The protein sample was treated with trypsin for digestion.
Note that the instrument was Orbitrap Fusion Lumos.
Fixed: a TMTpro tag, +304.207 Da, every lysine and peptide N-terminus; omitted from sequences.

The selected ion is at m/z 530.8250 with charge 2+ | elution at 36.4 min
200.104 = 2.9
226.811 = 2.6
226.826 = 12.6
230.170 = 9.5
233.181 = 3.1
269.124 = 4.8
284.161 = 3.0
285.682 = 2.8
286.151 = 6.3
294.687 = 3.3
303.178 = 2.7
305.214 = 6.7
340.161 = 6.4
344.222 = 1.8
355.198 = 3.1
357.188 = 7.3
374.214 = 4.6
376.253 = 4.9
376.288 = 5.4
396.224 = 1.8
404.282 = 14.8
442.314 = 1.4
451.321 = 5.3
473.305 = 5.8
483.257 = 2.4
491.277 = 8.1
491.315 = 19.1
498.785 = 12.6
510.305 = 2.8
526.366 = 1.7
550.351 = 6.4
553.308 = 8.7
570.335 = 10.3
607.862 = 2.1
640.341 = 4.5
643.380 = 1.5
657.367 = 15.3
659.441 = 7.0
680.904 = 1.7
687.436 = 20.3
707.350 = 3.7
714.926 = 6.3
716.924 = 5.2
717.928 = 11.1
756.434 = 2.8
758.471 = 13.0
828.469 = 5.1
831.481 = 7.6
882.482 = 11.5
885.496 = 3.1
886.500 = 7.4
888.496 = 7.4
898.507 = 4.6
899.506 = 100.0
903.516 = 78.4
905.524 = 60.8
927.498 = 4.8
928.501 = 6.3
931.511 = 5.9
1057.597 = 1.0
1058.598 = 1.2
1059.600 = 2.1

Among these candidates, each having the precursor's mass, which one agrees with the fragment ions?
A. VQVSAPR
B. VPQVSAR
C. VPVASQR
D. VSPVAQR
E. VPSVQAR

D, that is, VSPVAQR. Totals of matched b and y ions: 2 for A, 2 for B, 4 for C, 8 for D and 4 for E.

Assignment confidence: 0.90
Assigned peaks: b4 687.436, b2 491.315, y6 657.367, b1 404.282, b5 758.471, y5 570.335, y5-NH3 553.308, y3-NH3 357.188, a4 659.441, tag ion 305.214, y2-NH3 286.151, b2-H2O 473.305, a1 376.288, y3 374.214, y6-NH3 640.341, internal SPVA 355.198, internal SPV 284.161, y2 303.178, internal PVAQ 396.224